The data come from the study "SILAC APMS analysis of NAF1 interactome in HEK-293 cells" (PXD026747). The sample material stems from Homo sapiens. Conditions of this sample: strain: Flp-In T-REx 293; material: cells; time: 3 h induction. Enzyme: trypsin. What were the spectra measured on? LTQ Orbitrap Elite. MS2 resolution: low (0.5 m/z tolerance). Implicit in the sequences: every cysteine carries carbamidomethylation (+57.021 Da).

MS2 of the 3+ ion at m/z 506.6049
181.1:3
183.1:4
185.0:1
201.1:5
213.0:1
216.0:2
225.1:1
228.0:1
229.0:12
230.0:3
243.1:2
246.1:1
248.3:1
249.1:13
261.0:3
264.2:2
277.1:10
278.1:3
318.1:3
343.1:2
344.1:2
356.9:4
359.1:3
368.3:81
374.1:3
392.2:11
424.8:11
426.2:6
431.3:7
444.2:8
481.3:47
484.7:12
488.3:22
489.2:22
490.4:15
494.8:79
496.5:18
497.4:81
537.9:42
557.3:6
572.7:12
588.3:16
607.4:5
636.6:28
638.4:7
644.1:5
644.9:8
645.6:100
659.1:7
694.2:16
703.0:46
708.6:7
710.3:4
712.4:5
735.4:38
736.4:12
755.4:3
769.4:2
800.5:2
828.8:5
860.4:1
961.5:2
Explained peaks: 181.1 y(1)+; 201.1 a(2)+; 229.0 b(2)+; 318.1 y(2)+; 343.1 b(3)+; 426.2 b(4)-H2O+; 431.3 y(3)+; 444.2 b(4)+; 481.3 y(9)++; 494.8 b(10)++; 537.9 y(10)++; 557.3 b(5)+; 588.3 y(11)++; 636.6 y(12)-H2O++; 645.6 y(12)++; 694.2 y(13)-H2O++ or y(13)-NH3++; 703.0 y(13)++; 961.5 y(9)+
Proposed peptides:
* LDNTLGGTSEVIHR(+6.02): confident
PTMs: a heavy SILAC label on R14
Monoisotopic mass: 1516.7941 Da
Share of listed intensity explained: 48%
Bond coverage: 9 of 13
Protein match: Paired amphipathic helix protein Sin3a (SIN3A, Q96ST3)
Residues: 653-666
Order not shown by the fragments: G6-E10